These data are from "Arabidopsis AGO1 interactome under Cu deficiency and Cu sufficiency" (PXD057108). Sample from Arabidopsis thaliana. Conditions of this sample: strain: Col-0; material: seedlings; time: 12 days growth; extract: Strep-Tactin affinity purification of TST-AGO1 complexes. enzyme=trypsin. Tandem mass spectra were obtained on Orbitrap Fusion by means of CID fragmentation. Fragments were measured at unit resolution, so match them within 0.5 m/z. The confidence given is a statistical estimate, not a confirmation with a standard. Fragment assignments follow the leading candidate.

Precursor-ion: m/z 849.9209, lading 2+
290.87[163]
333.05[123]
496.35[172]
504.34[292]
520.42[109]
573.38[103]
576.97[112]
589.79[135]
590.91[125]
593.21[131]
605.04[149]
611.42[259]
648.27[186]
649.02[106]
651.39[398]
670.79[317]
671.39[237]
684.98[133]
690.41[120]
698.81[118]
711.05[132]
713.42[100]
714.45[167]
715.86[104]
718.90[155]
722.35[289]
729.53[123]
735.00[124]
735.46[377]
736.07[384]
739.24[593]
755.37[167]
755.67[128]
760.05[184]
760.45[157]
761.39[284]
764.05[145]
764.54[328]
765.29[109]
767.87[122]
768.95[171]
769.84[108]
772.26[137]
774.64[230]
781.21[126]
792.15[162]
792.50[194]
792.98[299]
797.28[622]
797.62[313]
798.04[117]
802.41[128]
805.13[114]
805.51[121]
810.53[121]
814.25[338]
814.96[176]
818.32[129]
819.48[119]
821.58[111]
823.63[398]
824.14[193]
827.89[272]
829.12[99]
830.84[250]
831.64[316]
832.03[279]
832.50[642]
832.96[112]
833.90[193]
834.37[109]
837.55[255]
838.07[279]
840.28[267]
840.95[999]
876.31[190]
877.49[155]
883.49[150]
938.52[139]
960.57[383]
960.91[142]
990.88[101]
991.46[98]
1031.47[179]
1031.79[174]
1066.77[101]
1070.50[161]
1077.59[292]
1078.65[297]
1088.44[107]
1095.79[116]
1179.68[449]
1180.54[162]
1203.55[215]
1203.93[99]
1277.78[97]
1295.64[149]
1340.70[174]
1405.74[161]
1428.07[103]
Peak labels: 651.39 is y5+, 764.54 is y6+ +L, 960.57 is y8+ +PV, 1088.44 is y9+ +Q, 1203.55 is y10+ +D, 1340.70 is y11+ +H, 670.79 is y11++, 714.45 is y12++ +S, 496.35 is b5+, 611.42 is b6+ +D, 739.24 is b7+ +Q, 1295.64 is b12+, 722.35 is b7-NH3+, 840.95 is precursor-H2O++
Top candidate: ASISHDQPVLC[Carbamidomethyl]SAWK
Est. probability: 99%
Mods: carbamidomethylation on C11
Precursor error: +4.5 ppm
Protein's organism: Arabidopsis thaliana
Precursor neutral mass: 1697.827 Da